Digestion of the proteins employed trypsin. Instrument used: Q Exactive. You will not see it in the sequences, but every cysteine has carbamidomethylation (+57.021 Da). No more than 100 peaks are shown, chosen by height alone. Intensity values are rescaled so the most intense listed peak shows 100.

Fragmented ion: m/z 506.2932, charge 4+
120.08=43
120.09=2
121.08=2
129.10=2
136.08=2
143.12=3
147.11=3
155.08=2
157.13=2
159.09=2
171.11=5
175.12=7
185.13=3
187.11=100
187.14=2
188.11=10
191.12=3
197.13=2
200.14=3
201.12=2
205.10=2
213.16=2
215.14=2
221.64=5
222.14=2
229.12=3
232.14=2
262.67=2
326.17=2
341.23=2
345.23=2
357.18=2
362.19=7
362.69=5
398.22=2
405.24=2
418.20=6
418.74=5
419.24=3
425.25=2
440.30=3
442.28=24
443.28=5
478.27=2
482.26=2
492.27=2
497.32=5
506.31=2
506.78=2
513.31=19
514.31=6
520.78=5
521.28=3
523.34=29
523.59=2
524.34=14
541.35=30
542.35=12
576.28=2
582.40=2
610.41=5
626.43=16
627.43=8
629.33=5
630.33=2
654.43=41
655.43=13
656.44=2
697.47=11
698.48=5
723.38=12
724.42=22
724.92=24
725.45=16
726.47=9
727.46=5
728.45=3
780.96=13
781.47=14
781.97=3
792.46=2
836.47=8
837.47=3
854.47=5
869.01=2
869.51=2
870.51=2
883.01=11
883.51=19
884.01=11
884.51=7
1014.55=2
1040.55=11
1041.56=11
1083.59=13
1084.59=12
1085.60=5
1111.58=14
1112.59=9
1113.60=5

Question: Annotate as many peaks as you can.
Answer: 120.08 imm F | 121.08 imm F iso1 | 155.08 internal PG | 157.13 internal AI-CO | 185.13 internal AI | 187.11 y2 | 187.14 internal TL-CO | 188.11 y2 iso1 | 197.13 internal TL-H2O | 201.12 internal VT | 205.10 internal FG | 213.16 internal IV | 215.14 internal TL | 229.12 internal ID | 326.17 internal PID | 341.23 b3 | 398.22 internal PGSR | 440.30 b4 | 523.34 b5-H2O | 524.34 b5-H2O iso1 | 541.35 b5 | 542.35 b5 iso1 | 626.43 a6 | 627.43 a6 iso1 | 654.43 b6 | 655.43 b6 iso1 | 656.44 b6 iso2 | 724.42 b14 2+ | 724.92 b14 2+ iso1 | 780.96 b15 2+ | 781.47 b15 2+ iso1 | 781.97 b15 2+ iso2 | 883.01 b17 2+ | 883.51 b17 2+ iso1 | 884.01 b17 2+ iso2 | 884.51 b17 2+ iso3

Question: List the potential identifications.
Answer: RAIVTLAPGSRPIDLFGAPA
ID confidence: high

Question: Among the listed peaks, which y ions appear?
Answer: y2.

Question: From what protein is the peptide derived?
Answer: Large ribosomal subunit protein uL23 (rplW, P9WHB9), residues 81 to 100.

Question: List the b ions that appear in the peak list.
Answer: b3, b4, b5, b6, b14, b15 and b17.